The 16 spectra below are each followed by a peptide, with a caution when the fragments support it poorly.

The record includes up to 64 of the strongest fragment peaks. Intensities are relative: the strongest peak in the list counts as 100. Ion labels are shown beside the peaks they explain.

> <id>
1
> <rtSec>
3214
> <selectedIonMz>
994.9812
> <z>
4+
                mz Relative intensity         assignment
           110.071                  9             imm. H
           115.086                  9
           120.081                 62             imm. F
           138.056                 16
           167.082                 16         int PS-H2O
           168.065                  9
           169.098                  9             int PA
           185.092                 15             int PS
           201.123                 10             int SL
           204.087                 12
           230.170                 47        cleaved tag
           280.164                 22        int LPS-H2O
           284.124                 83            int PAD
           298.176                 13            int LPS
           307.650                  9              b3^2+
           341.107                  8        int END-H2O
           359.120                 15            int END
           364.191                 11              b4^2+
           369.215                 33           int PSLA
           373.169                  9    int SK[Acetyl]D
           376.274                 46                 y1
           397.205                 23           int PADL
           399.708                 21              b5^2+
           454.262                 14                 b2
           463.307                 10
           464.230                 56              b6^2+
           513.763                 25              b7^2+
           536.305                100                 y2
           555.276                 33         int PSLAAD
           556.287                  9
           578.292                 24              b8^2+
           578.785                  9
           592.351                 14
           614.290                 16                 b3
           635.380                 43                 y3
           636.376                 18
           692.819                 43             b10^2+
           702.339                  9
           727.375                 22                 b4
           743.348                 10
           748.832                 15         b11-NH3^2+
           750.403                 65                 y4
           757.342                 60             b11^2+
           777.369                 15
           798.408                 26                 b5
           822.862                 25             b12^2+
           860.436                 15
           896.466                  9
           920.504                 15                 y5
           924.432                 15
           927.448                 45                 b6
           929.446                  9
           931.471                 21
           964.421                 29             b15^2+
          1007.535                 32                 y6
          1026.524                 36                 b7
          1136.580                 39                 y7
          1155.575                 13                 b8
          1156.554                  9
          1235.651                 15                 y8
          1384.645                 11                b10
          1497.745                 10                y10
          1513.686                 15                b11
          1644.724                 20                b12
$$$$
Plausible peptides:
1. [TMT6plex]-SHC[Carbamidomethyl]IAEVENDEMPADLPSLAADFVESK[Acetyl]DVC[Carbamidomethyl]K[TMT6plex] (confidence 90%)
Calculated monoisotopic mass: 3975.8946 Da

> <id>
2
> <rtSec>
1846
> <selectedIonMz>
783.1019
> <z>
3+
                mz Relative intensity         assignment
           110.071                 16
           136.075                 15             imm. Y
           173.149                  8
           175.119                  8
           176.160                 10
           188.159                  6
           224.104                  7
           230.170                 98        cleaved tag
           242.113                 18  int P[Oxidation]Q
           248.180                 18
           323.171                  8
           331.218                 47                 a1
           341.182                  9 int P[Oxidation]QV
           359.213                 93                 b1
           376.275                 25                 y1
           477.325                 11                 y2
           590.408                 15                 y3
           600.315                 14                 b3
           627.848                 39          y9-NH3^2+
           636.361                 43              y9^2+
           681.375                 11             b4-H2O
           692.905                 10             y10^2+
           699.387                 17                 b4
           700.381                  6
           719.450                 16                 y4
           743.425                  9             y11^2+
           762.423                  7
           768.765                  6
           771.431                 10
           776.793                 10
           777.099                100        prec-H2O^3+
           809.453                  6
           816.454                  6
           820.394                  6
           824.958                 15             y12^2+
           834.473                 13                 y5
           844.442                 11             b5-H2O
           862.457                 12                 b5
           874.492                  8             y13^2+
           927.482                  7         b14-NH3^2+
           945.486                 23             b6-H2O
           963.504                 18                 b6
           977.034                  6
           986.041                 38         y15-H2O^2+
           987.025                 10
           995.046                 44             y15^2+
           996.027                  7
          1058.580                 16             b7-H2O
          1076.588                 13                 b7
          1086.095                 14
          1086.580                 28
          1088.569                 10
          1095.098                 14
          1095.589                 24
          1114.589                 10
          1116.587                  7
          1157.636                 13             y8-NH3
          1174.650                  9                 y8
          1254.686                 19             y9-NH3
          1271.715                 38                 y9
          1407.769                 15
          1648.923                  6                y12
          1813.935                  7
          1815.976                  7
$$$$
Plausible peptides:
1. [TMT6plex]-EP[Oxidation]QVYTLPPSRDELTK[TMT6plex] (confidence 75%)
2. anything else (confidence 25%)

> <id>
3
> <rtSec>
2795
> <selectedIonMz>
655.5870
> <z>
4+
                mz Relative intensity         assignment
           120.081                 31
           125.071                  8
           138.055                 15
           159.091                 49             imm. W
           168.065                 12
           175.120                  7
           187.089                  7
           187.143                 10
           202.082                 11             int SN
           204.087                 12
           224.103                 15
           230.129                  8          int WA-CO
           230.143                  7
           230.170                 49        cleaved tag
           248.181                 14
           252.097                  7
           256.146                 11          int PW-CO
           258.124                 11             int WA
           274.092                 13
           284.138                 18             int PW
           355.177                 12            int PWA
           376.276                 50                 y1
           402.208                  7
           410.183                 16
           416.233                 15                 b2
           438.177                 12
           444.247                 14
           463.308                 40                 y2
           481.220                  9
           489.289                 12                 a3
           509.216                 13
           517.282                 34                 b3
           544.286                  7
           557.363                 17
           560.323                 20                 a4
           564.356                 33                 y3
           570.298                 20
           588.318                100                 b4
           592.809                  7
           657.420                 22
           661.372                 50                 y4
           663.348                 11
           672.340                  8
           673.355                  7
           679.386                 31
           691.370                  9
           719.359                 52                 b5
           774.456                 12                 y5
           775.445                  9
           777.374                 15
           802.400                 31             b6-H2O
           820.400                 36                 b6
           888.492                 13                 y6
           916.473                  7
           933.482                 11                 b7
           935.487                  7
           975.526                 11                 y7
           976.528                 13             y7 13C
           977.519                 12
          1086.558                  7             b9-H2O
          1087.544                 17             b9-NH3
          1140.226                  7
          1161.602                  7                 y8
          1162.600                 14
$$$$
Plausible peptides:
1. [TMT6plex]-GETAMTINGPWAWSNID[Dehydrated]TSK[TMT6plex] (confidence 85%)
2. anything else (confidence 15%)
Calculated monoisotopic mass: 2618.3205 Da

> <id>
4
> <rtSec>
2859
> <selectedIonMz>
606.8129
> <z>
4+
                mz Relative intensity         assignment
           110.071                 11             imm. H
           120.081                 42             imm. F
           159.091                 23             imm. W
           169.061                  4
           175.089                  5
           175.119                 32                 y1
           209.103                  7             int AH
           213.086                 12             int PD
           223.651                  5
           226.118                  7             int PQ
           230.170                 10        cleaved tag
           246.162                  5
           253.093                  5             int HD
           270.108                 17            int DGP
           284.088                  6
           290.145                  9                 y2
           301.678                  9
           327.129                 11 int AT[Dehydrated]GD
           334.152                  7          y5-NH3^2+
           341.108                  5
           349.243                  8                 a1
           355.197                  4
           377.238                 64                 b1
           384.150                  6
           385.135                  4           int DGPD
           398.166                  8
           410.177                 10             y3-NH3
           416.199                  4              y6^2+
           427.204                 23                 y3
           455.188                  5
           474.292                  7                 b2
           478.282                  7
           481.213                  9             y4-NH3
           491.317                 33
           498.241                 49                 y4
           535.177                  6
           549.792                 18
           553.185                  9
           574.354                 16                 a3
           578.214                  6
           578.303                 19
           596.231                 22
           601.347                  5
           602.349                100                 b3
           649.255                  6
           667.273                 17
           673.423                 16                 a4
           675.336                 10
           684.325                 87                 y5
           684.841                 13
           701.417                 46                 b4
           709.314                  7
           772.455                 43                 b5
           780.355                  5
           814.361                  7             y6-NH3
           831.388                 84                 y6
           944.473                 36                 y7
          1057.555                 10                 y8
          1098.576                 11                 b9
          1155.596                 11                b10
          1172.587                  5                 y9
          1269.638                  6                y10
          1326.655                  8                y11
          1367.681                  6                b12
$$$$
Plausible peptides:
1. [TMT6plex]-FPQVAAT[Dehydrated]GDGPDIIFWAHDR (confidence 50%)
2. [TMT6plex]-FPQVAATGD[Dehydrated]GPDIIFWAHDR (confidence 35%)
3. anything else (confidence 15%)
Localization is not certain.

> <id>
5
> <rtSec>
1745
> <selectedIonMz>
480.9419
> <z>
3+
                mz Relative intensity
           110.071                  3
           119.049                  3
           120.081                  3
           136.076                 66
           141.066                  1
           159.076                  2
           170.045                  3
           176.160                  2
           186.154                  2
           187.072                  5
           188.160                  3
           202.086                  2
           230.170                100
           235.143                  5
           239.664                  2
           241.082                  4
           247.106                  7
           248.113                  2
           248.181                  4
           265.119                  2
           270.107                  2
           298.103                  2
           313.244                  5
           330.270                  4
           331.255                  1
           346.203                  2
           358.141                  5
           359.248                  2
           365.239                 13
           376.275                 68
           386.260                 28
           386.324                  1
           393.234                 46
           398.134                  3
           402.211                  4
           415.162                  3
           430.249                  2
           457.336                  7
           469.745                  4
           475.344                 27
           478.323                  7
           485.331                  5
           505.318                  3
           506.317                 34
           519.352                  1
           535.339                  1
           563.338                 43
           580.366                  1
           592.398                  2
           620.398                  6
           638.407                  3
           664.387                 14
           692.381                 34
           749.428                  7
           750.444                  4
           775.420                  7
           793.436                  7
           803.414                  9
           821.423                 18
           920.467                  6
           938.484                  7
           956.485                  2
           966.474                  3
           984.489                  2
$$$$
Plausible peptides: not identified

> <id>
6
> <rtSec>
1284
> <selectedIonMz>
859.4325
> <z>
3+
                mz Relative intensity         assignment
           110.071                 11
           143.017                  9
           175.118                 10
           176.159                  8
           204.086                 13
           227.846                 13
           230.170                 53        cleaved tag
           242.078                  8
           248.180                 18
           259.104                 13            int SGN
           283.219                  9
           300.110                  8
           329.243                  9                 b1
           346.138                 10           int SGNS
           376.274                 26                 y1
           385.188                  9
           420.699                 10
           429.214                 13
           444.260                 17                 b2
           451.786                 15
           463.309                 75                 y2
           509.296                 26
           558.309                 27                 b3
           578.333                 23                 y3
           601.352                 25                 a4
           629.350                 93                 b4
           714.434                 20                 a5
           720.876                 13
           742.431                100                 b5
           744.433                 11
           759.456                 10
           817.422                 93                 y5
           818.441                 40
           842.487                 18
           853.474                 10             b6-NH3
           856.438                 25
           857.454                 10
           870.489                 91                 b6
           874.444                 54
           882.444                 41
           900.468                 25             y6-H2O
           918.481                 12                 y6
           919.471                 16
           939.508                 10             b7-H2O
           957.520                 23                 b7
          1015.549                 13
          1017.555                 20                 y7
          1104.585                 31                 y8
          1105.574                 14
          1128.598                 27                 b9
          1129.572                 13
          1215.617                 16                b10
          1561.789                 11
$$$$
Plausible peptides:
1. [TMT6plex]-VDNALQSGNSQESVTE[Dehydrated]QDSK[TMT6plex] (confidence 75%)
2. [TMT6plex]-VDNALQSGNSQESVT[Dehydrated]EQDSK[TMT6plex] (confidence 10%)
3. anything else (confidence 15%)
Localization is not certain.

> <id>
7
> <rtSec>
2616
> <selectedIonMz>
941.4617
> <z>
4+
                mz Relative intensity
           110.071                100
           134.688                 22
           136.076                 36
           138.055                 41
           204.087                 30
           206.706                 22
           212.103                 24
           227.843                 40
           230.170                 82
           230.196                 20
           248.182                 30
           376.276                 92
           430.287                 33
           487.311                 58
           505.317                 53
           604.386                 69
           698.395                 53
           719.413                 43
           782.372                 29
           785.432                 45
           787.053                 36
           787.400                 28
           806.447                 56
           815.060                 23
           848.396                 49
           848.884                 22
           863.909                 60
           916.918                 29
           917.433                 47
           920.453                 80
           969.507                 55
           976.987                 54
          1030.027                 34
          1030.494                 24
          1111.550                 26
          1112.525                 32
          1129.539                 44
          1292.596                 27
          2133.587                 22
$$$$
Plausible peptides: no confident match

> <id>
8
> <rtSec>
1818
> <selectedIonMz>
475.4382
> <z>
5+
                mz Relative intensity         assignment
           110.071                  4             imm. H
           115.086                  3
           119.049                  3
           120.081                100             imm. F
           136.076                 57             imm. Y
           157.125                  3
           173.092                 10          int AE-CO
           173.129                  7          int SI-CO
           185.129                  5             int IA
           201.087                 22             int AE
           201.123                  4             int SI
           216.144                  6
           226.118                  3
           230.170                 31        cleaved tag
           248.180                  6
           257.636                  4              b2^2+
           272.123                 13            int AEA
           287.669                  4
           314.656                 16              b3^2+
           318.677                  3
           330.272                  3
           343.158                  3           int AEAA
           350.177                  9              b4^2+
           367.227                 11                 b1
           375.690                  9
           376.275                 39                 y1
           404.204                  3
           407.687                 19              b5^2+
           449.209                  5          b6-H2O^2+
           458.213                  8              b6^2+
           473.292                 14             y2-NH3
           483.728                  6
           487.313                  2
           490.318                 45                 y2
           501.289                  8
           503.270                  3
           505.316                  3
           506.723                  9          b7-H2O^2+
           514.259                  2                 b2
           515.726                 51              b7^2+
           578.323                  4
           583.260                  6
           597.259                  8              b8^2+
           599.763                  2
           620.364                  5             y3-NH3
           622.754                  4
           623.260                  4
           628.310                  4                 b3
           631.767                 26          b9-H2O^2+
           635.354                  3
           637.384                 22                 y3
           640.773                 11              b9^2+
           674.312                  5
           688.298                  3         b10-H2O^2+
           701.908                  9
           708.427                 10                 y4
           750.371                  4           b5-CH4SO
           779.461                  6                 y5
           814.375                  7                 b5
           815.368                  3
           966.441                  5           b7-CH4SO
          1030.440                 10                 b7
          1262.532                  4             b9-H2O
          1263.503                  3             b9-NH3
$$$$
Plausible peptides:
1. [TMT6plex]-HM[Oxidation]NADTDYSIAEAAFNK[TMT6plex] as its M+1 isotope (confidence 98%)
Calculated monoisotopic mass: 2371.1520 Da

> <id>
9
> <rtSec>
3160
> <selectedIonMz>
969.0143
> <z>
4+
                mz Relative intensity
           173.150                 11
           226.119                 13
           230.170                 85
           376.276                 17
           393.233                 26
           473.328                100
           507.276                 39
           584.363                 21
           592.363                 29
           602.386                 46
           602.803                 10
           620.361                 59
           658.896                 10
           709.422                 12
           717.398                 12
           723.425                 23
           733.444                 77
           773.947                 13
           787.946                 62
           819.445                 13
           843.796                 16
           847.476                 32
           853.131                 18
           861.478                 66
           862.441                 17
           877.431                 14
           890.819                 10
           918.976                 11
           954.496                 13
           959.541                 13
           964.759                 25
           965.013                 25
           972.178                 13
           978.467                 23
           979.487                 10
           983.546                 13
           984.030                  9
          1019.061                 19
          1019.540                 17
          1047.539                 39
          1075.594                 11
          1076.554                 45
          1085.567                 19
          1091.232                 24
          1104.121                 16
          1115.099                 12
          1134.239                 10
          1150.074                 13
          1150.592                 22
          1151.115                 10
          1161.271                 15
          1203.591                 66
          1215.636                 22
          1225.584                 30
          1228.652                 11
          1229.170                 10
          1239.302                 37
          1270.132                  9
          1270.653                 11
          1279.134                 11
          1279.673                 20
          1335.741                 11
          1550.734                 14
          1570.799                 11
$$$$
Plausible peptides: no confident match

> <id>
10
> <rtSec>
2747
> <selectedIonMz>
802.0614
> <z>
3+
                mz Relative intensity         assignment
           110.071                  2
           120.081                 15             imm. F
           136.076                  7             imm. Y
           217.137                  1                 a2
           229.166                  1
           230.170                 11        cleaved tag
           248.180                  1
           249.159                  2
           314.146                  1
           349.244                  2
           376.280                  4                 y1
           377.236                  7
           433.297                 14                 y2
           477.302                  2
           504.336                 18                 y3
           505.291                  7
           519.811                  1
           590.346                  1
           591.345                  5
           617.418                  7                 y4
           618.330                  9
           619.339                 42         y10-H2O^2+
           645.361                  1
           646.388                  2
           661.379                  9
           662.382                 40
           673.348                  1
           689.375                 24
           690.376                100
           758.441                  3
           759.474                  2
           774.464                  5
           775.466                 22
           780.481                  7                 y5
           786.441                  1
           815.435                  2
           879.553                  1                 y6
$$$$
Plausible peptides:
1. IMNGEADAM[Oxidation]SLDGGFVYIAGK[TMT6plex] (confidence 50%)
2. IM[Oxidation]NGEADAMSLDGGFVYIAGK[TMT6plex] (confidence 40%)
Localization is not certain.

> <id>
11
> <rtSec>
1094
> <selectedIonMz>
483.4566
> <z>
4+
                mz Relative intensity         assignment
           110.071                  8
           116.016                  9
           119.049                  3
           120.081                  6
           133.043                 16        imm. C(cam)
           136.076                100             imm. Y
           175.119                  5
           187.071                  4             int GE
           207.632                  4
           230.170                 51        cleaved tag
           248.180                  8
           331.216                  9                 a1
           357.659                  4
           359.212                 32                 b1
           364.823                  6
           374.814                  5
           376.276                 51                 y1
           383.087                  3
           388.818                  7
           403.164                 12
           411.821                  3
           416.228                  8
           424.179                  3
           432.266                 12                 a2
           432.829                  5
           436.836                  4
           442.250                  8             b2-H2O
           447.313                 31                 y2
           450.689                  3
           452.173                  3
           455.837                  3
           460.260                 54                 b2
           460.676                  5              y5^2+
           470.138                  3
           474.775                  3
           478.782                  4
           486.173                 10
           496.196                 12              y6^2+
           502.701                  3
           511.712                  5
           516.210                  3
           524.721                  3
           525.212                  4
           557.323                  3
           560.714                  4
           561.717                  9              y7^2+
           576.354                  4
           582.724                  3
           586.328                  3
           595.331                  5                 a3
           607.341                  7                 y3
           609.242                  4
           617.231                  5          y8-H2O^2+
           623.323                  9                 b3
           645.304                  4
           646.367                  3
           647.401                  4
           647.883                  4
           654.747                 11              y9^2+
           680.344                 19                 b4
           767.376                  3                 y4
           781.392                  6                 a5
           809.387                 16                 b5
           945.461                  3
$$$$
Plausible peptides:
1. [TMT6plex]-ETYGEMADC[Carbamidomethyl]C[Carbamidomethyl]AK[TMT6plex] and a calcium ion in place of two protons (+37.947 Da), position not fixed by the fragments (confidence 90%)

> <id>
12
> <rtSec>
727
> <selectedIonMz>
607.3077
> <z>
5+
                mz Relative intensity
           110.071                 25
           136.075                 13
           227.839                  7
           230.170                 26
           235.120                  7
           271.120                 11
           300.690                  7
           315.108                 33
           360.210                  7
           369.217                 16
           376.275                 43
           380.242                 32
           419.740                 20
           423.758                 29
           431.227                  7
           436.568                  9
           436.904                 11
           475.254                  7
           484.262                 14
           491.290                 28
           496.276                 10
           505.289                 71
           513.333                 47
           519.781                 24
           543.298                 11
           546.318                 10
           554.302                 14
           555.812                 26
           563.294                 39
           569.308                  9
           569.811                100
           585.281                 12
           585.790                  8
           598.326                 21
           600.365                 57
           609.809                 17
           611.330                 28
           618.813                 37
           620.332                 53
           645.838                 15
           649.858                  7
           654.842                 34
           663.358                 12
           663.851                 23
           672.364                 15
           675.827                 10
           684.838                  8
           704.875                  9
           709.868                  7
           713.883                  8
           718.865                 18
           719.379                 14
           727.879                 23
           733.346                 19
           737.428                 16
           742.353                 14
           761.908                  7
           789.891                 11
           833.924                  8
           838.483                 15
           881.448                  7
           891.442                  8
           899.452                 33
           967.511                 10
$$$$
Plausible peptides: no reliable match

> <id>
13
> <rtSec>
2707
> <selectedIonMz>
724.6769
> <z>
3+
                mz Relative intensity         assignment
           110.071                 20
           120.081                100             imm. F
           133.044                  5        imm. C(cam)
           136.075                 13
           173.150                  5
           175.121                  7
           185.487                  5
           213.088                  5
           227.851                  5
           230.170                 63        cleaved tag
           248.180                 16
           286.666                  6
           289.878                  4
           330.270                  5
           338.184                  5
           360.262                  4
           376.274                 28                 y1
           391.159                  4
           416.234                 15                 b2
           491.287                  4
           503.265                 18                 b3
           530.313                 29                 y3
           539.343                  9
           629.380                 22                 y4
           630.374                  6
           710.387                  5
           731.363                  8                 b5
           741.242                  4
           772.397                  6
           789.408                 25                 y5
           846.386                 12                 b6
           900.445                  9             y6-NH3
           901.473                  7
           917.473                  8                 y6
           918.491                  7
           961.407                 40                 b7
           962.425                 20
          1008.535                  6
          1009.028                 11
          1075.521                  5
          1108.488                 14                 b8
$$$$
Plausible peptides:
1. [TMT6plex]-ADSPMDDFFQC[Carbamidomethyl]VN[Ammonia-loss]GK[TMT6plex] (confidence 75%)
2. anything else (confidence 25%)

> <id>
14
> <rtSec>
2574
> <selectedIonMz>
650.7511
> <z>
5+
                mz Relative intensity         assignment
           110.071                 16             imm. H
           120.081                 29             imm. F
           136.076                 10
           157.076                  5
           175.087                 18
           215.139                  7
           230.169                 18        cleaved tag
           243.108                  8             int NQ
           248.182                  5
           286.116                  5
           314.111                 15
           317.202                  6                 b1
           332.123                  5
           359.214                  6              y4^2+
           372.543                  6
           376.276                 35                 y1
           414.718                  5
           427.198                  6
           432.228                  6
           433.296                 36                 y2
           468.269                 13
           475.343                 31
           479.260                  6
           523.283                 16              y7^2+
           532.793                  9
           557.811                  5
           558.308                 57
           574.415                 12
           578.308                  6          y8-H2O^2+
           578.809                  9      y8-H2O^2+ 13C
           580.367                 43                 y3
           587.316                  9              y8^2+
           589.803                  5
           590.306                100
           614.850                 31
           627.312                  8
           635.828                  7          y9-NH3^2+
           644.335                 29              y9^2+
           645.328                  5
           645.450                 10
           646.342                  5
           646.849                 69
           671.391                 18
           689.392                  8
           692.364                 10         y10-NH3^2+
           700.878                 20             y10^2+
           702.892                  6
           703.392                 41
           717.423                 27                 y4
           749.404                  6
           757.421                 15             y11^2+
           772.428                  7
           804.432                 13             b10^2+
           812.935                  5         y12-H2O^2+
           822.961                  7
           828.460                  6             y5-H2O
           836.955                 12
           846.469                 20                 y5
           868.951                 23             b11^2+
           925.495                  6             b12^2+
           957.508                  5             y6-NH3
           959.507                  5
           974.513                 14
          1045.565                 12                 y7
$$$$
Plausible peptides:
1. [TMT6plex]-SMGGK[TMT6plex]EDLIW[Dioxidation]ELLNQAQEHFGK[TMT6plex] (confidence 65%)
2. [TMT6plex]-SM[Dioxidation]GGK[TMT6plex]EDLIWELLNQAQEHFGK[TMT6plex] (confidence 25%)
3. anything else (confidence 10%)
Localization is not certain.

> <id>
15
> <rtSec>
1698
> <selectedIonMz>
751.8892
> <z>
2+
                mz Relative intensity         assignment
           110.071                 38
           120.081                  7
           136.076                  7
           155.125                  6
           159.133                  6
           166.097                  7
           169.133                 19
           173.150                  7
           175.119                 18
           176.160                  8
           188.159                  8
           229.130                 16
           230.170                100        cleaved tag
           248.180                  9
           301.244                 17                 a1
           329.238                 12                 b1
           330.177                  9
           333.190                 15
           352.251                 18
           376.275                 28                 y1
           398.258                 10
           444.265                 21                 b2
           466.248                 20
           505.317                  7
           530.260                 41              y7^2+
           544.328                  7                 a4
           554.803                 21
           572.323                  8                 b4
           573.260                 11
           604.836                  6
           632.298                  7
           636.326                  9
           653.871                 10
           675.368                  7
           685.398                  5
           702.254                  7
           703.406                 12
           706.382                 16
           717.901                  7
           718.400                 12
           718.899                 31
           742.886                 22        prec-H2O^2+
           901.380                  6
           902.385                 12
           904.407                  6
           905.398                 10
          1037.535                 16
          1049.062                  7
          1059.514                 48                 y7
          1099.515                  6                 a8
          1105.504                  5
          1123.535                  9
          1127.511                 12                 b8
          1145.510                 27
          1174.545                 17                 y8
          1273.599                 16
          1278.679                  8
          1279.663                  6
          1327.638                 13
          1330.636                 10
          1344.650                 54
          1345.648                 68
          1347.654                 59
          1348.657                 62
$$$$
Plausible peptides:
1. [TMT6plex]-VDGALC[Carbamidomethyl]MEK[TMT6plex] with a sodium ion in place of a proton (+21.982 Da); the site is not settled (confidence 90%)

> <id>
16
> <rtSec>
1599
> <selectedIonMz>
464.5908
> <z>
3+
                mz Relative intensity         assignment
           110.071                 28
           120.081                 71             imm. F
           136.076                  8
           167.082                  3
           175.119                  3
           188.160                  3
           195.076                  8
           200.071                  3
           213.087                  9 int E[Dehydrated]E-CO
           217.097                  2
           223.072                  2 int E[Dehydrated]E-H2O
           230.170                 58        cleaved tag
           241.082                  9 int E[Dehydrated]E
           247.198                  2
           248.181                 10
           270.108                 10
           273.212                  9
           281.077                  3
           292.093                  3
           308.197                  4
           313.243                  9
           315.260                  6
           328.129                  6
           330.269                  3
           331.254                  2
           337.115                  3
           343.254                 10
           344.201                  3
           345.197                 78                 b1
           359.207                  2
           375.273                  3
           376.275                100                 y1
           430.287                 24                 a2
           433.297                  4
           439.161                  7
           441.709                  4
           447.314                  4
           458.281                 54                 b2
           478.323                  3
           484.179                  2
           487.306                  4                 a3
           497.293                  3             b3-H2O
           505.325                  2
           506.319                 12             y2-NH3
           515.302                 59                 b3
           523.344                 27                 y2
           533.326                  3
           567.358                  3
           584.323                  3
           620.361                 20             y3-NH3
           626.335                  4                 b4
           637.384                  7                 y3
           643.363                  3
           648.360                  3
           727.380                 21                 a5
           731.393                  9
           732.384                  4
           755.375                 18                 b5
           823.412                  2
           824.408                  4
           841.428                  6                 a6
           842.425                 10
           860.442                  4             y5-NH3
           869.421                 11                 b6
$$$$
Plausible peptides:
1. [TMT6plex]-DLGE[Dehydrated]ENFK[TMT6plex] (confidence 65%)
2. [TMT6plex]-DLGEE[Dehydrated]NFK[TMT6plex] (confidence 20%)
Localization is not certain.

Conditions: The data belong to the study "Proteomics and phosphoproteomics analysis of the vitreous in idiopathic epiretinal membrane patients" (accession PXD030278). Sample from Homo sapiens. The sample: material: vitreous humor. Protease: trypsin. Fragmentation by HCD; spectra measured on Orbitrap Exploris 480.